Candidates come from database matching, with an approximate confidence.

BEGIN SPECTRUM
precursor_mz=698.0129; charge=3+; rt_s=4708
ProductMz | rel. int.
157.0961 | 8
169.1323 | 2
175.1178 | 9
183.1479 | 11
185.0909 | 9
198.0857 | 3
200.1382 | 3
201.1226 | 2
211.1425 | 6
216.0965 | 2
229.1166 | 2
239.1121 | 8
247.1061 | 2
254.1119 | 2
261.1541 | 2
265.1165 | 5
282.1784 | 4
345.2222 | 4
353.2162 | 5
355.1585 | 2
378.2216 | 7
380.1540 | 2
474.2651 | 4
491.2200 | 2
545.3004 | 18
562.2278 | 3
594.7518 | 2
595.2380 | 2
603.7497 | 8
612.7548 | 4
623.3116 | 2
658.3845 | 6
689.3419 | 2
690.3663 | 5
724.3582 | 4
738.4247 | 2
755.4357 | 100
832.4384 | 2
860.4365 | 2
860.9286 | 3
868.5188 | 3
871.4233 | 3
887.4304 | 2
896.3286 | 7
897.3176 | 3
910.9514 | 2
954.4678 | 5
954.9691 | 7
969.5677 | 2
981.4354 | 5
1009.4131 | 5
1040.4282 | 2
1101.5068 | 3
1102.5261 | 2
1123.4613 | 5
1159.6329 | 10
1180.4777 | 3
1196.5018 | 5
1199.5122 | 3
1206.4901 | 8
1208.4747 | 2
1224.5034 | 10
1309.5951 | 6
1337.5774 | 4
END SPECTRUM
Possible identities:
  SPSTGNSQDLNTIPIAAVER and a sodium ion in place of a proton (+21.982 Da), position not fixed by the fragments: strong
Peaks accounted for:
m/z 175.1178: y1
m/z 474.2651: y4
m/z 545.3004: y5
m/z 658.3845: y6
m/z 755.4357: y7
m/z 378.2216: y7^2
m/z 868.5188: y8
m/z 969.5677: y9
m/z 860.4365: y16^2
m/z 910.9514: y17^2
m/z 954.4678: y18^2
m/z 185.0909: b2
m/z 896.3286: b9
m/z 1009.4131: b10
m/z 1123.4613: b11
m/z 1224.5034: b12
m/z 1337.5774: b13
m/z 254.1119: b3-H2O
m/z 355.1585: b4-H2O
m/z 1206.4901: b12-H2O
m/z 157.0961: a2
m/z 1196.5018: a12
m/z 1309.5951: a13
m/z 183.1479: internal-IP-CO
m/z 198.0857: internal-SQ-H2O
m/z 201.1226: internal-VE-CO
m/z 211.1425: internal-IP
m/z 216.0965: internal-SQ
m/z 229.1166: internal-VE
m/z 282.1784: internal-PIA
m/z 353.2162: internal-PIAA
m/z 954.9691: y18^2 isotope

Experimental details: Digest: trypsin. Measured on Q Exactive.